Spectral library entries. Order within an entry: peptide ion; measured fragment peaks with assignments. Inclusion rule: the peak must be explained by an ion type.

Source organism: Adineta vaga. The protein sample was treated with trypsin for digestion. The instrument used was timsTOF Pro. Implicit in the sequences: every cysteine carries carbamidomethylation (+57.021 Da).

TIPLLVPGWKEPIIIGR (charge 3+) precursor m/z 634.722
1265.74 <311> (y(11)); 1168.68 <31> (y(10)); 1111.68 <35> (y(9)); 926.59 <127> (y(8)+i); 925.58 <121> (y(8)); 908.55 <50> (y(8)-NH3)
845.02 <722> (y(15)^2+i); 844.52 <528> (y(15)^2); 797.49 <532> (y(7)); 795.99 <164> (y(14)^2); 739.45 <443> (y(13)^2); 682.91 <516> (y(12)^2)
668.45 <1000> (y(6)); 666.39 <59> (b(12)^2); 598.30 <181> (PGWKE internal); 584.85 <43> (y(10)^2); 577.37 <73> (PLLVPG internal); 571.39 <111> (y(5))
563.35 <665> (y(15)^3); 556.34 <60> (y(9)^2); 469.26 <303> (PGWK internal); 463.30 <73> (y(8)^2); 458.31 <317> (y(4)); 423.30 <429> (PLLV internal)
367.23 <36> (LVPG internal); 345.23 <99> (y(3)); 341.16 <75> (PGW internal); 326.24 <75> (LLV internal); 324.23 <566> (IPL internal)
Estimated probability: 99%